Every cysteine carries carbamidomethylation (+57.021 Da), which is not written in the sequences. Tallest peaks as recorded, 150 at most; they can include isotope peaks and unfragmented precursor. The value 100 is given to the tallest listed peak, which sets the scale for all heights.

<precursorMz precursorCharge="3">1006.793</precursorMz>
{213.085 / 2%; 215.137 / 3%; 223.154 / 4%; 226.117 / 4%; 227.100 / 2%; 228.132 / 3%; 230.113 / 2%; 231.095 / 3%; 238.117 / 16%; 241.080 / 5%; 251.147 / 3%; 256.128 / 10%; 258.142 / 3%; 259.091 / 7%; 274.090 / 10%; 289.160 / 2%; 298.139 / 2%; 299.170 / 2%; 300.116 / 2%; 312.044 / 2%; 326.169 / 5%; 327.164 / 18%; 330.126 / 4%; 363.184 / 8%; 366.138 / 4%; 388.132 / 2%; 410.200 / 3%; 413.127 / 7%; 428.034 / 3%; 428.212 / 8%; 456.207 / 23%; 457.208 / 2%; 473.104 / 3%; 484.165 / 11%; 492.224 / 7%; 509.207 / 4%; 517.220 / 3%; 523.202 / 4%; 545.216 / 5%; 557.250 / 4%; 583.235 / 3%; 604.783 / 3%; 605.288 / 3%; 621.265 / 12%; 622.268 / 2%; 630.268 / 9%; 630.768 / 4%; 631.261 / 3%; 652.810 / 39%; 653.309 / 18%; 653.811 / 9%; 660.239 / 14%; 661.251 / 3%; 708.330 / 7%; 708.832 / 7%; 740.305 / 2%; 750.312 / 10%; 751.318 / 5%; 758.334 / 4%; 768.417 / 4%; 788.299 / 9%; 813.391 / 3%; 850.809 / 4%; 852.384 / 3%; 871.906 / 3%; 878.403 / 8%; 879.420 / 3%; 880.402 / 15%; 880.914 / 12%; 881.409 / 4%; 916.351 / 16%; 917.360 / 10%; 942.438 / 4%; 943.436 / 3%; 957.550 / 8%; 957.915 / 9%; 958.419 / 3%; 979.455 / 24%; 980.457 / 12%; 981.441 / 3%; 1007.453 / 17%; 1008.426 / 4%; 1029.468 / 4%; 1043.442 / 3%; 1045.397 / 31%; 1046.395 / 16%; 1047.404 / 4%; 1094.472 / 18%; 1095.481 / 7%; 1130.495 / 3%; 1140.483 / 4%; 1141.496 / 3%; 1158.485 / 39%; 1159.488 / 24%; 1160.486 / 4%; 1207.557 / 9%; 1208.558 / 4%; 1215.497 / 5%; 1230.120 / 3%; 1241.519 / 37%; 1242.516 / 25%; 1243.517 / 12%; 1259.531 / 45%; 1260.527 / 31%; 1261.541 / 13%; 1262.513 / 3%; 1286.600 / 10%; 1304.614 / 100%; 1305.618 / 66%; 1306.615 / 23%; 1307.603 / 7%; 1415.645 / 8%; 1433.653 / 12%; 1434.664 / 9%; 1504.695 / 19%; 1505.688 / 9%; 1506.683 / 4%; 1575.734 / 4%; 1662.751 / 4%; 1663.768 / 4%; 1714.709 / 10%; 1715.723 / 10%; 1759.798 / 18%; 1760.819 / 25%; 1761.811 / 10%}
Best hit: MEFHDQQELTPSAAEPLDTKEEESEK (0.99)
Modifications: none | Elemental formula: C127H196N32O51S | Theoretical neutral mass: 3017.3448 Da | Explained intensity: 80% | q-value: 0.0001 | Neutral mass: 3017.357 Da
Peak labels:
215.14,int(LT)
227.10,int(EP)
230.11,int(SAA)
231.10,int(EE-CO)
238.12,int(PSA-H2O)
241.08,int(EE-H2O)
256.13,int(PSA)
258.14,y2-H2O
259.09,int(EE)
298.14,int(AEP)
326.17,int(PLD)
327.16,int(PSAA)
363.18,y3
388.13,int(EEE)
456.21,int(PSAAE)
457.21,int(PSAAE) isotope
492.22,y4
509.21,int(HDQQ)
517.22,a4
523.20,b8++
545.22,b4
621.27,y5
622.27,y5 isotope
630.27,b10++
630.77,b10++ isotope
652.81,y11++
653.31,y11++ isotope
653.81,y11++ 2nd isotope
660.24,b5
708.33,y12-H2O++
708.83,y12-H2O++ isotope
750.31,y6
751.32,y6 isotope
788.30,b6
871.91,y16-NH3++
878.40,y7
880.40,y16++
916.35,b7
917.36,b7 isotope
979.46,y8
980.46,y8 isotope
1045.40,b8
1046.40,b8 isotope
1047.40,b8 2nd isotope
1094.47,y9
1095.48,y9 isotope
1140.48,b9-H2O
1141.50,b9-H2O isotope
1158.49,b9
1159.49,b9 isotope
1160.49,b9 2nd isotope
1207.56,y10
1208.56,y10 isotope
1241.52,b10-H2O
1242.52,b10-H2O isotope
1243.52,b10-H2O 2nd isotope
1259.53,b10
1260.53,b10 isotope
1261.54,b10 2nd isotope
1286.60,y11-H2O
1304.61,y11
1305.62,y11 isotope
1306.62,y11 2nd isotope
1415.65,y12-H2O
1433.65,y12
1434.66,y12 isotope
1504.70,y13
1505.69,y13 isotope
1506.68,y13 2nd isotope
1575.73,y14
1662.75,y15
1663.77,y15 isotope
1714.71,b15
1715.72,b15 isotope
1759.80,y16

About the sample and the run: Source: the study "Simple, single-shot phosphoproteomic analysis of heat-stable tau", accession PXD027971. The study's record names Macaca mulatta and Rattus norvegicus. Heat-stable (boiled, high salt, beta-mercaptoethanol) brain lysate; DTT or TCEP reduction, iodoacetamide alkylation, trypsin digestion, C18 desalting; total or TiO2-enriched phosphopeptides; nanoAcquity C18 140 min gradient, Q Exactive Plus, top-20 DDA HCD. Conditions of this sample: material: dorsolateral prefrontal cortex; time: 7 years of age; age group: young; extract: heat-stable fraction, TiO2 phosphopeptide enrichment. The protease used was trypsin.